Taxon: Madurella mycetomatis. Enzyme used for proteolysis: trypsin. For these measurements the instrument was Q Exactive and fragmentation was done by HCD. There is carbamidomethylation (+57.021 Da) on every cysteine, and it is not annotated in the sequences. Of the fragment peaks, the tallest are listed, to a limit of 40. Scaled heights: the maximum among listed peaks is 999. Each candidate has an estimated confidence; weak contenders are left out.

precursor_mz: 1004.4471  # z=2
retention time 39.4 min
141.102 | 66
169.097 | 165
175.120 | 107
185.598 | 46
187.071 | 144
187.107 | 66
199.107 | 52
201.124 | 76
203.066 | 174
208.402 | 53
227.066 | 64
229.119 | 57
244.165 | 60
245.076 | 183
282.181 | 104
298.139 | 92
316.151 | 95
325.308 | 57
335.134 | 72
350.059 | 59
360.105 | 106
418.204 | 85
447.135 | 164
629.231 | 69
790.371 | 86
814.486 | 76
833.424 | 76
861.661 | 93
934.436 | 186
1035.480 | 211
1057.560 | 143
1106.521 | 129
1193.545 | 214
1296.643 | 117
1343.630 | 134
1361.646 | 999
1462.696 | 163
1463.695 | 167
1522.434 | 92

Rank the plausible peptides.
SDEDVTPASATGSSWVNER [confident]

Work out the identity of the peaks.
175.120 (y(1)); 418.204 (y(3)); 790.371 (y(6)); 934.436 (y(8)); 1035.480 (y(9)); 1106.521 (y(10)); 1193.545 (y(11)); 1361.646 (y(13)); 1462.696 (y(14)); 203.066 (b(2)); 447.135 (b(4)); 1343.630 (y(13)-H2O); 629.231 (b(6)-H2O); 141.102 (PA-CO internal); 169.097 (PA internal); 199.107 (TP internal); 201.124 (VT internal); 227.066 (DE-H2O internal); 245.076 (DE internal); 298.139 (DVT-H2O internal); 316.151 (DVT internal); 360.105 (DED internal); 1463.695 (y(14) isotope)

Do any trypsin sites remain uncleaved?
Missed sites: 0.

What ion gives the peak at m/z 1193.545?
mz=1193.545; ion=y(11); description=the last 11 residues (SATGSSWVNER), charge 1+

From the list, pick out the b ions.
b2 and b4.